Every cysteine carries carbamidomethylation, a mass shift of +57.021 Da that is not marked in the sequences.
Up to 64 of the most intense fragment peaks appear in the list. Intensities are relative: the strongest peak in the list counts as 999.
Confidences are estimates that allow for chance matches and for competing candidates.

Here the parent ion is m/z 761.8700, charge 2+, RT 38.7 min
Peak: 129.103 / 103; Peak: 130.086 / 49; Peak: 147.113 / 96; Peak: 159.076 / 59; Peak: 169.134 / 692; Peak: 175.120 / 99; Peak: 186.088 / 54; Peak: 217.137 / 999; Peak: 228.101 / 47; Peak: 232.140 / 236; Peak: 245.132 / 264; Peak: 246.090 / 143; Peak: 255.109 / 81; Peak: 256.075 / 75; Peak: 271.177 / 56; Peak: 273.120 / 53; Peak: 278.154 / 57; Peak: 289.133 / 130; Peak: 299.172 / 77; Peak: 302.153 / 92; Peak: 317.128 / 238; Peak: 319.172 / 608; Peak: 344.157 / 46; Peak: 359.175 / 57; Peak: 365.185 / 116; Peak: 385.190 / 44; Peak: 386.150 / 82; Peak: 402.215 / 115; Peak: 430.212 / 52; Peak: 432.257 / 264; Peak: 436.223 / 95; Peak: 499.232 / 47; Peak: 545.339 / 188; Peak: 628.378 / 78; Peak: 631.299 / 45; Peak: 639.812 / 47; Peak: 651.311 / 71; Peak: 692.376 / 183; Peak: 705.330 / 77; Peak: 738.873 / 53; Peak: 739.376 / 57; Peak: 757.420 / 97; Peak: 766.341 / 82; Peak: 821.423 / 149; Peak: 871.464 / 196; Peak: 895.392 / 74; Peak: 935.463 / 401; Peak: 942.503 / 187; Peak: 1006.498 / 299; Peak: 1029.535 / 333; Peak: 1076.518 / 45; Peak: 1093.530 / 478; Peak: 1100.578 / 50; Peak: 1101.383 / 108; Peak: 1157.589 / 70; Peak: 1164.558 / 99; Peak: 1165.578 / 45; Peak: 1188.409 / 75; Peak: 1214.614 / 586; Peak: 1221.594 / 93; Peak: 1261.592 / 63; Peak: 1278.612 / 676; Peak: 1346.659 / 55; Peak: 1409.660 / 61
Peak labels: {"y1 +R": 175.12, "y2 +G": 232.14, "y3 +S": 319.17, "y4 +L": 432.26, "y5 +L": 545.34, "y6 +M[Oxidation]": 692.38, "y7 +E": 821.42, "y8 +N": 935.46, "y9 +A": 1006.50, "y10 +S": 1093.53, "y11 +A": 1164.56, "y12 +G": 1221.59, "y13 +G": 1278.61, "y13^2+": 639.81, "y14 +M": 1409.66, "y14^2+": 705.33, "b2 +IM": 245.13, "b3 +G": 302.15, "b4 +G": 359.18, "b5 +A": 430.21, "y6-CH4SO": 628.38, "y7-CH4SO": 757.42, "y8-CH4SO": 871.46, "y9-CH4SO": 942.50, "y10-CH4SO": 1029.54, "y12-CH4SO": 1157.59, "y13-CH4SO": 1214.61, "y13-NH3": 1261.59, "y13-NH3^2+": 631.30, "b6-H2O": 499.23, "a2": 217.14, "a5": 402.22, "internal AS": 159.08, "internal AN": 186.09, "internal MGG": 246.09, "internal SAN-H2O": 255.11, "internal SAN": 273.12, "internal MGGA": 317.13, "internal ASAN": 344.16}
Top candidate: IMGGASANEM[Oxidation]LLSGR
Chance of being right: 99%
Modifications: oxidation on M10; Monoisotopic mass: 1521.7279 Da; Backbone bonds with an ion: 14 of 14; Protein match: Chromodomain Y-like protein (CDYL, Q9Y232); Species: Homo sapiens; Precursor neutral mass: 1521.725 Da

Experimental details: The sample comes from Homo sapiens. Peptides were generated by digestion with trypsin. The technique used to fragment the peptides was HCD.